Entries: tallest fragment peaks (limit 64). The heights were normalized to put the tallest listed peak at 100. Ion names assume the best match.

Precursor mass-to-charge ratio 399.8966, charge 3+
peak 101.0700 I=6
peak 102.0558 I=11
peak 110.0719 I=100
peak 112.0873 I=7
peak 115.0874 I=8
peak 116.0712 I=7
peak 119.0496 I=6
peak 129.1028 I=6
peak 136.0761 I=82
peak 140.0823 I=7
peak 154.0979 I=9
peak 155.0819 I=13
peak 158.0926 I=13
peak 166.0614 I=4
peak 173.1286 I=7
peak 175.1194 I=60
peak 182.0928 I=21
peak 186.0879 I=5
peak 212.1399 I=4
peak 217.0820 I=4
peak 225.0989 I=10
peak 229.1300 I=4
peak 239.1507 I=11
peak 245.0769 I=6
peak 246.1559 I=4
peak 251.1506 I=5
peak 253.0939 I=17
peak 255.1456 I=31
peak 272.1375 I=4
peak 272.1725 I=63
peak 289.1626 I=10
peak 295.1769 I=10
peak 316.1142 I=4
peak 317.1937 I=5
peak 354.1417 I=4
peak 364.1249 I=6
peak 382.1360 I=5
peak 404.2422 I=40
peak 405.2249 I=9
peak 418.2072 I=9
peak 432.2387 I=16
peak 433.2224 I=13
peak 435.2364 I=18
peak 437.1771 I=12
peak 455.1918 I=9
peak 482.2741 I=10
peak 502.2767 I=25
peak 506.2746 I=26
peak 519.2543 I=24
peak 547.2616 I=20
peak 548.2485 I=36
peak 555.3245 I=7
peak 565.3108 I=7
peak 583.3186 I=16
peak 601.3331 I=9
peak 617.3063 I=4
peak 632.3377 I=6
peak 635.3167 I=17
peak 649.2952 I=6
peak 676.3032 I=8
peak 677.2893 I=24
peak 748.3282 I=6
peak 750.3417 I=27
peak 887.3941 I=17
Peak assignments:
- imm(Q), 101.0700
- imm(E), 102.0558
- imm(R-NH3), 112.0873
- y1-NH3, 158.0926
- y1, 175.1194
- y2-NH3, 229.1300
- b2-NH3, 239.1507
- y2, 246.1559
- y3, 317.1937
- b8-H2O^2+, 432.2387
- b4, 482.2741
- y5, 502.2767
- a5, 555.3245
- b5-H2O, 565.3108
- b5, 583.3186
Candidate: VRPETIGQAAR
Reliability: 0.99
Next best: -
Molecular formula: C50H88N18O16 | Cleavages seen: 6 of 10 | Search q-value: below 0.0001 | Stretches of unproven order: V1-E4, G7-Q8
Probably co-isolated: QAIHDEAYPR, charge 3, m/z 400.53; its peaks: y2 272.1725, y3 435.2364, y4 506.2746, y5 635.3167, y6 750.3417

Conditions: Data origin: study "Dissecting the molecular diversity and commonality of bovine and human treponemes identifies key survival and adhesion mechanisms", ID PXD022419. Sample details: material: cell pellet. Cleaved with trypsin. Data were collected on Q Exactive.